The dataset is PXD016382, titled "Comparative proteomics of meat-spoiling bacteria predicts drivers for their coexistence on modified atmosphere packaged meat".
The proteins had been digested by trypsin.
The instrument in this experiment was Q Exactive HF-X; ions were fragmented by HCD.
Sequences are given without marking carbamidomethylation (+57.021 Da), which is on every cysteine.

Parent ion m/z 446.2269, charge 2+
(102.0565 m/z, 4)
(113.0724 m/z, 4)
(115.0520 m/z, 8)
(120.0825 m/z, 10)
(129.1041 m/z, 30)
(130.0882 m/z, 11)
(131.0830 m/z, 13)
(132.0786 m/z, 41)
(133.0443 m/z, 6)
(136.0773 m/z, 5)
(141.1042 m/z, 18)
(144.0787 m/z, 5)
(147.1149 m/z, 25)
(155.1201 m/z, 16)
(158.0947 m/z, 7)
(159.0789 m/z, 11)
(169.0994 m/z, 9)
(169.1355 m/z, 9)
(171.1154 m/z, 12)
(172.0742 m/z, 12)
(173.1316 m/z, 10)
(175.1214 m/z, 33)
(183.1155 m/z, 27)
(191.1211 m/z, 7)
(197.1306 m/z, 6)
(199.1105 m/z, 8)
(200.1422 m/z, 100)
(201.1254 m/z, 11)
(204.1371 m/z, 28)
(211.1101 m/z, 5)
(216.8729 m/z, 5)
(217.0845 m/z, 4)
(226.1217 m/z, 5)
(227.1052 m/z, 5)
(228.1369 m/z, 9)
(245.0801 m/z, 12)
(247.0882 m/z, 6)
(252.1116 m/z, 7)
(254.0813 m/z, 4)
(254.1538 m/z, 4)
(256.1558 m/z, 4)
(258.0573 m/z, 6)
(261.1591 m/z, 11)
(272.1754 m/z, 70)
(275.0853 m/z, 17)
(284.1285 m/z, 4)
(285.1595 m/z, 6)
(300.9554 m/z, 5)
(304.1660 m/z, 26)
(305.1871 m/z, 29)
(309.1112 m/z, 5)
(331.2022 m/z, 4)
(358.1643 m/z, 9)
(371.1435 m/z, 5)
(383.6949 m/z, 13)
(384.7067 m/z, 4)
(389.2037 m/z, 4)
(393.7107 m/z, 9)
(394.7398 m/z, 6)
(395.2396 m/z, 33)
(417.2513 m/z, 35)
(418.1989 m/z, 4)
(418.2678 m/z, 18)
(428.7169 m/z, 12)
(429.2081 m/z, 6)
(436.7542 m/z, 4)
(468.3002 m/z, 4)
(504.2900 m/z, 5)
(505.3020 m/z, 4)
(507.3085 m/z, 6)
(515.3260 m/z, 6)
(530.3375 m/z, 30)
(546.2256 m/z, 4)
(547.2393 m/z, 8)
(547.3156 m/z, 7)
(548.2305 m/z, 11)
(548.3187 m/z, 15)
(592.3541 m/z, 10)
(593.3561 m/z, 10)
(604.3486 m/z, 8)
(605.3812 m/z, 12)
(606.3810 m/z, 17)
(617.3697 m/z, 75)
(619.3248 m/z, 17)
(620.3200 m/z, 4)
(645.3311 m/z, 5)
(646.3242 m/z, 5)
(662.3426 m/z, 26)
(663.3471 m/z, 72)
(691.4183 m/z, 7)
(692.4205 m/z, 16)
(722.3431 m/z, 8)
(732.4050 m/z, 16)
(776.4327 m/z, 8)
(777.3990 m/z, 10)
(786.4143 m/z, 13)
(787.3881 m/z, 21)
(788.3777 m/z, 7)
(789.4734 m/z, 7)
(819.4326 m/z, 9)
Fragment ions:
  175.1214 y1
  304.1660 y2
  417.2513 y3
  530.3375 y4
  617.3697 y5
  777.3990 y6
  389.2037 y6(2+)
  275.0853 b2
  158.0947 y1-NH3
  258.0573 b2-NH3
  247.0882 a2
  102.0565 imm(E)
  133.0443 imm(C(cam))
Peptide call: NCSLIER (confidence 0.99)
Modified residues: only the fixed ones | Formula: C35H62N12O13S | Share of listed intensity explained: 19% | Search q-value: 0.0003 | Protein match: MarR family transcriptional regulator (RAK27_14175, A0AAW9JWX5) | Species: Carnobacterium maltaromaticum | Measured neutral mass: 890.439 Da | Residues the ladder does not order: none